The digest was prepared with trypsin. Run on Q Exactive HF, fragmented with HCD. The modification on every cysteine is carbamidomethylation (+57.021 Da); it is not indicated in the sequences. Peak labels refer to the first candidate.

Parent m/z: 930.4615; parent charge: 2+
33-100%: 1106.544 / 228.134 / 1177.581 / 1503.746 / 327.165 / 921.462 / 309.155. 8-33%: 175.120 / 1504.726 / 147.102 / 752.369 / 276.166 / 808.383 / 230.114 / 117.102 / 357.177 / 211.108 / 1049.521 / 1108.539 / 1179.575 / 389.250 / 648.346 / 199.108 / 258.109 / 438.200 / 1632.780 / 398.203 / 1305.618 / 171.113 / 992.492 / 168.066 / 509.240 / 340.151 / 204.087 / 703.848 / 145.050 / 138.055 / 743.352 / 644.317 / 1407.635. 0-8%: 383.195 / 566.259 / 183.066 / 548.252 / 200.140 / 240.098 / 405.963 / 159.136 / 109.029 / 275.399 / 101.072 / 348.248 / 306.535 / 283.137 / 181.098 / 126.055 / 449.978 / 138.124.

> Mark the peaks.
Q immonium 101.072
internal-PT-CO 171.113
y1+ 175.120
internal-PT-H2O 181.098
internal-PT 199.108
a2+ 200.140
b2-NH3+ 211.108
b2+ 228.134
internal-TQ 230.114
internal-QE-H2O 240.098
internal-QE 258.109
y2+ 276.166
internal-PTQ-H2O 309.155
internal-PTQ 327.165
b3-NH3+ 340.151
b3+ 357.177
y3+ 389.250
internal-PTQA 398.203
y12-H2O++ 644.317
y5+ 648.346
y13++ 703.848
y14++ 752.369
y6+ 808.383
y7+ 921.462
y8+ 992.492
y9+ 1049.521
y10+ 1106.544
y11+ 1177.581
y14+ 1503.746
y15+ 1632.780

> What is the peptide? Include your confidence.
VQEPTQAGGALCCVLTR, probability 99%